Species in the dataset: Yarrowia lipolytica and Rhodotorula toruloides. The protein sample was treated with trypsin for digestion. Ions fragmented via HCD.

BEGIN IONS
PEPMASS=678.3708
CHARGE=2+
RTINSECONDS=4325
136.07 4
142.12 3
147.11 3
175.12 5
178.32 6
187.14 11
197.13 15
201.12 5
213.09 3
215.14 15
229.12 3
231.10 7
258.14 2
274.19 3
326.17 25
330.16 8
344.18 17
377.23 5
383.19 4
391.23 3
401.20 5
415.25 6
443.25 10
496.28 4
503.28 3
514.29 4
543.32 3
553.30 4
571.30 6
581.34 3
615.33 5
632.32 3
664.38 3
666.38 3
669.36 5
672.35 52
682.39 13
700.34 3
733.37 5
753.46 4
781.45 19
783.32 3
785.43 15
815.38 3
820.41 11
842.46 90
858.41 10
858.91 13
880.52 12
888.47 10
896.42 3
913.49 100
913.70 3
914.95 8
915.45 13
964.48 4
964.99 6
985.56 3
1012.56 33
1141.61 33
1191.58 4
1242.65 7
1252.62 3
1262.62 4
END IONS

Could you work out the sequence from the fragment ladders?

The precursor appears at m/z 678.3708 with charge 2+; its neutral mass is 1354.727 Da.

y ions: C-terminus first, starting mass water plus a proton (19.018):
y1 175.12: +156.10 = R
y2 274.19: +99.07 = V
y4 615.33: +341.14 = a gap, perhaps C(+125.05) + L/I
y5 672.35: +57.02 = G
y6 785.43: +113.08 = L/I
y7 842.46: +57.03 = G
y8 913.49: +71.03 = A
y9 1012.56: +99.07 = V
y10 1141.61: +129.05 = E
y11 1242.65: +101.04 = T
Difference between MH+ and the last y ion: 113.08 = L/I

b ions, from the N-terminus, starting at a proton (1.007):
b2 215.14: +214.13 = a gap, perhaps L/I + T
b3 344.18: +129.04 = E
b4 443.25: +99.07 = V
b5 514.29: +71.04 = A
b6 571.30: +57.01 = G

Result: LTEVAGLG(341.14 Da)VR, incomplete where a mass is shown. Any L could be I.

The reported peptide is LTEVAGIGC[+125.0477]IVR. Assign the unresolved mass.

- C[+125.0477]I: calculated 341.141, observed 341.14
Calculated mass 1354.728 Da; observed 1354.727 Da.

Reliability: 99%
Assignments: 175.12 = y1 | 187.14 = a2 | 197.13 = b2-H2O | 201.12 = int(EV-CO) | 213.09 = int(TE-H2O) | 215.14 = b2 | 229.12 = int(EV) | 231.10 = int(TE) | 274.19 = y2 | 326.17 = b3-H2O | 330.16 = int(TEV) | 344.18 = b3 | 401.20 = int(TEVA) | 415.25 = a4 | 443.25 = b4 | 496.28 = b5-H2O | 514.29 = b5 | 543.32 = a6 | 553.30 = b6-H2O | 571.30 = b6 | 615.33 = y4 | 666.38 = b7-H2O | 669.36 = p-H2O++ | 672.35 = y5 | 785.43 = y6 | 842.46 = y7 | 913.49 = y8 | 1012.56 = y9 | 1141.61 = y10 | 1242.65 = y11